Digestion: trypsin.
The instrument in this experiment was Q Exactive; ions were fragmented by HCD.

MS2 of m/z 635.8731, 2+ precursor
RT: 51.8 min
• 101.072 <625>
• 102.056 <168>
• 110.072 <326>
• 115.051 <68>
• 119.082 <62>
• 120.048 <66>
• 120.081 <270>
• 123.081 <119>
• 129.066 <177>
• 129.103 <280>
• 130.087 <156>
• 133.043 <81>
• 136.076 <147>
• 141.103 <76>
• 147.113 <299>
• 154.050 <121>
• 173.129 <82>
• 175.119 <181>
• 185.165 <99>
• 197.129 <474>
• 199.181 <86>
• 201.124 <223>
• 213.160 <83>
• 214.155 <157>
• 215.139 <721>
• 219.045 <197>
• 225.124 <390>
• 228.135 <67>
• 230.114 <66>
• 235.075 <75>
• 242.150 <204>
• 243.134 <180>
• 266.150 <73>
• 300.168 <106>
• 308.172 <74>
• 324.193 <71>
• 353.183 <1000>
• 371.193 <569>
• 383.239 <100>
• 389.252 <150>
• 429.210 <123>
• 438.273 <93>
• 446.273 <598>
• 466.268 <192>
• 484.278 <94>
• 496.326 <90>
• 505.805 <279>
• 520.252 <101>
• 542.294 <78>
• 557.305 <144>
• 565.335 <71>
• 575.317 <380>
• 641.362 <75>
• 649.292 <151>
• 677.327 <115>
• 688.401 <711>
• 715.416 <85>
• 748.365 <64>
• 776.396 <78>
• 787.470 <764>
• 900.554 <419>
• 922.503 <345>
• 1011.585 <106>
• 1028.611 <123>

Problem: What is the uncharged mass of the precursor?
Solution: Applying (m/z − 1.00728) × 2 yields 1269.732 Da.

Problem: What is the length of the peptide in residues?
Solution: It contains 10 residues.

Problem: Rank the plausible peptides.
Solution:
  EIQIVLEGK[GG]K [almost certain, 99%]

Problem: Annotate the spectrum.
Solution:
mz,ion
147.113,y(1)
389.252,y(2)
446.273,y(3)
575.317,y(4)
688.401,y(5)
787.470,y(6)
900.554,y(7)
1028.611,y(8)
243.134,b(2)
371.193,b(3)
484.278,b(4)
129.103,y(1)-H2O
130.087,y(1)-NH3
557.305,y(4)-H2O
1011.585,y(8)-NH3
505.805,y(8)-H2O²⁺
225.124,b(2)-H2O
353.183,b(3)-H2O
466.268,b(4)-H2O
565.335,b(5)-H2O
102.056,a(1)
215.139,a(2)
185.165,internal IV-CO
213.160,internal IV
214.155,internal IQ-CO
242.150,internal IQ
300.168,internal GK[GG]
429.210,internal EGK[GG]
542.294,internal LEGK[GG]
101.072,immonium Q

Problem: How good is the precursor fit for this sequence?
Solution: Calculation gives m/z 635.8719, hence an error of +1.9 ppm.